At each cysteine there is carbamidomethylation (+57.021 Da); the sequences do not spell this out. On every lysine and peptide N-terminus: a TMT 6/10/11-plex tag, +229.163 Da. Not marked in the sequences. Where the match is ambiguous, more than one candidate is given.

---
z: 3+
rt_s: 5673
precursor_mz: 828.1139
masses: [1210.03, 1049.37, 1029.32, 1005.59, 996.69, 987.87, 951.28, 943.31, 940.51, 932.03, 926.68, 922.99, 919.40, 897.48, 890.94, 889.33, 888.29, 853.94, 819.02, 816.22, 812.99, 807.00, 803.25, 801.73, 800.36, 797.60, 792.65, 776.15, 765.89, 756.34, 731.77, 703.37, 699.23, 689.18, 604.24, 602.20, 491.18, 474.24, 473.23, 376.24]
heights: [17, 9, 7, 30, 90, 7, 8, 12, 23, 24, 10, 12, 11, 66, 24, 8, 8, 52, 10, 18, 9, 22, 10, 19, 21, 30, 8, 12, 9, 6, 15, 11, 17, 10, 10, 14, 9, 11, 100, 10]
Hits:
1) VNSLLNGTFSAEMLSSEPK, probability 90%
Chemical formula: C103[13C]8H182N24[15N]2O35S
Calculated mass: 2481.3191 Da
Bonds covered: 9 of 18
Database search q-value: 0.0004
Protein's organism: Mus musculus
Measured neutral mass: 2481.320 Da
Marked peaks:
376.24	y1
473.23	y2
474.24	y2 13C
602.20	y3
689.18	y4
731.77	b12 2+
756.34	b5
776.15	y5
797.60	b13 2+
807.00	y13 2+
853.94	b14 2+
888.29	b15-H2O 2+
889.33	y6
897.48	b15 2+
932.03	b16-H2O 2+
996.69	b17-H2O 2+
1005.59	b17 2+

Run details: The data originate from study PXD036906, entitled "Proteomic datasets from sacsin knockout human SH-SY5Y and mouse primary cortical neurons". The analysed material came from Mus musculus. Peptides were produced with trypsin as the protease. Fragmentation by CID. Low-resolution MS/MS; allow 0.5 m/z on fragment masses.